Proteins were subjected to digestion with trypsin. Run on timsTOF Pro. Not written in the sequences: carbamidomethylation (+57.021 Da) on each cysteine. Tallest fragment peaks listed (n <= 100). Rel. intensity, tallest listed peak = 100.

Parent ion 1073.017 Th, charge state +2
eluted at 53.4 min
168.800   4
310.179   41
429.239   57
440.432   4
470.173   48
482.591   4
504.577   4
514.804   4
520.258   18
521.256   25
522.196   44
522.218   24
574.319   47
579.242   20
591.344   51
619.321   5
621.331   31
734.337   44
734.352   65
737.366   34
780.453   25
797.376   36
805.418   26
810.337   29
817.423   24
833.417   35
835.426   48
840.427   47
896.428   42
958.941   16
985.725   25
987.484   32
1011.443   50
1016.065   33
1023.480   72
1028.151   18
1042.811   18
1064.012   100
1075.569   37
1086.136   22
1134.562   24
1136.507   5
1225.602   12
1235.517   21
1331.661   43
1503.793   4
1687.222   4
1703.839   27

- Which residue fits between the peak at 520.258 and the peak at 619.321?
  The difference is 99.063, which corresponds to valine (V), residue mass 99.068.

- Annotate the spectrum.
    310.179 y2 +YK
  797.376 y6
  896.428 y7 +V
  1011.443 y8 +N(deam)
  1225.602 y10 +TL
  1023.480 y17++
  520.258 b4
  619.321 b5 +V
  734.352 b6 +D
  833.417 b7 +V
  1331.661 b12-NH3
  1703.839 b15-NH3
  1064.012 parent-H2O++
  522.196 internal CFVD
  522.218 internal DKDY

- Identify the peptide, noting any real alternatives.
  VICFVDVSTLN(deam)VEDKDYK
Estimated probability: 0.99

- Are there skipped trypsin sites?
  Cleavage was missed after K15, for a total of 1.

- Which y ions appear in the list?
  y2, y6, y7, y8, y10 and y17.

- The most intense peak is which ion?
  The annotation at m/z 1064.012 is parent-H2O++, which stands for the whole peptide after loss of water.